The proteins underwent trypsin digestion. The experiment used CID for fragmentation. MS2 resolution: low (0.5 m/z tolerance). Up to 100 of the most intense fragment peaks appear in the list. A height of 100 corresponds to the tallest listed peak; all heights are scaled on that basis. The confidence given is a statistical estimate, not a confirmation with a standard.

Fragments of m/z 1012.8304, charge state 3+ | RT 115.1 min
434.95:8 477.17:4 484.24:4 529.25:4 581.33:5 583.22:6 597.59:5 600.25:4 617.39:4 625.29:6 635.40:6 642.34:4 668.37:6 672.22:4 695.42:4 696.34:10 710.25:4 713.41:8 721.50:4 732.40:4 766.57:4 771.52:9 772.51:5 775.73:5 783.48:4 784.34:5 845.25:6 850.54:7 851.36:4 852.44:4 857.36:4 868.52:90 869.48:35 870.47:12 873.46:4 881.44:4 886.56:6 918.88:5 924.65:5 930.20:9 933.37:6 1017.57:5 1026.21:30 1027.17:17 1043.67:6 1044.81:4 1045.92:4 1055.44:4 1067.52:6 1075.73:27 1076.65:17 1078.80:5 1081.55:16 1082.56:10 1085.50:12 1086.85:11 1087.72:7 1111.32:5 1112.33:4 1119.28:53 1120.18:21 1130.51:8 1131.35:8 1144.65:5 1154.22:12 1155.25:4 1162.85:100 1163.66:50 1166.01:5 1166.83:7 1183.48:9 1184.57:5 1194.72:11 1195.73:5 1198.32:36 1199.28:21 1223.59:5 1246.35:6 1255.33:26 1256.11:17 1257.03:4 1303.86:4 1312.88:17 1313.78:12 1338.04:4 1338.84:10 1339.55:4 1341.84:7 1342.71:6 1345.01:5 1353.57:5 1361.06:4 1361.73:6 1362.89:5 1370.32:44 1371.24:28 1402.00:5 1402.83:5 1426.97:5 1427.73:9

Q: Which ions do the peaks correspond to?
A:
mz,ion
868.52,y8
1081.55,y10 +NV
1194.72,y11 +L
1341.84,y12 +F
1026.21,y18 2+
1075.73,y19 2+ +V
1119.28,y20 2+ +S
1162.85,y21 2+ +S
1198.32,y22 2+ +A
1255.33,y23 2+ +N
1312.88,y24 2+ +D
1370.32,y25 2+ +D
642.34,b6
713.41,b7 +A
850.54,y8-H2O
696.34,b7-NH3
1183.48,b12-H2O
771.52,y7 or y14 2+
851.36,y8-H2O isotope
869.48,y8 isotope
1082.56,y10 isotope
1195.73,y11 isotope
1342.71,y12 isotope

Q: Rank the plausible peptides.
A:
#1 LAIDDNASSVSQM[Oxidation]M[Oxidation]AEFLNVPHTTVVSK, 99%

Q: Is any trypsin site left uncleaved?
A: None.

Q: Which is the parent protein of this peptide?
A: Electron transfer flavoprotein subunit beta (B9G79_00050, A0A1Z3N3K9, Bdellovibrio bacteriovorus), residues 119 to 146 (other genes whose proteins hold it: 1).

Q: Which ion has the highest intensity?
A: What appears at m/z 1162.85 is y21 2+, namely the last 21 residues (SSVSQMMAEFLNVPHTTVVSK), charge 2+.